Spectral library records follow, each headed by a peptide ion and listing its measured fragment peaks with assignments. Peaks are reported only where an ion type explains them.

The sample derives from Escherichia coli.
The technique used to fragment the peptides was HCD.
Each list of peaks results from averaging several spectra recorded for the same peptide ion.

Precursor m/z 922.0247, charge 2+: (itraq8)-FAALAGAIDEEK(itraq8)
305.210 390 whole tag
424.284 253 a1
451.319 526 y1
452.278 999 b1
523.317 687 b2
566.359 147 a3
580.360 166 y2
594.354 876 b3
707.439 566 b4
709.403 297 y3
778.477 385 b5
824.430 182 y4
835.497 205 b6
906.537 341 b7
1065.575 258 y7
1134.645 175 b9
1136.614 300 y8
1320.725 165 y10
1391.771 228 y11
1392.757 210 y11 isotope
Conf.: secure

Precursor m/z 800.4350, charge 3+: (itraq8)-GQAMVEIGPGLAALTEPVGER
102.056 184 immonium E
104.054 295 immonium M
127.088 331 int GP-CO
155.083 770 int GP
175.120 429 y1
197.130 175 int PV
212.104 509 int GPG
268.167 305 int IGP
305.211 173 whole tag
339.204 173 int PGLA
490.293 262 b2
540.281 183 y5-NH3
557.308 794 y5
561.330 495 b3
686.352 248 y6
692.372 701 b4
787.400 690 y7
791.441 469 b5
900.484 440 y8
920.484 999 b6
971.522 593 y9
1033.570 457 b7
1042.560 597 y10
1090.591 515 b8
1309.721 203 y13
1366.743 174 y14
Conf.: secure

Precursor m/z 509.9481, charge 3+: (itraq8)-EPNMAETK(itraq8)
102.056 151 immonium E
104.054 600 immonium M
212.104 281 int PN
305.211 165 whole tag
434.254 999 b1
451.317 353 y1
552.366 290 y2
645.345 694 b3
663.398 84 y3-H2O
681.409 147 y3
752.445 76 y4
776.391 101 b4
Conf.: secure

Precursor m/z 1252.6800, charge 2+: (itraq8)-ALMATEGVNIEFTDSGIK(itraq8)
305.210 404 whole tag
376.249 999 b1
451.317 736 y1
461.337 140 a2
489.333 537 b2
592.382 109 a3
620.376 405 b3
691.412 379 b4
708.456 335 y4
774.450 73 b5-H2O
792.454 100 b5
921.500 205 b6
924.528 82 y6
978.524 184 b7
1071.590 86 y7
1077.594 181 b8
1191.636 171 b9
1200.634 97 y8
1304.712 56 b10
1427.764 52 y10
Conf.: secure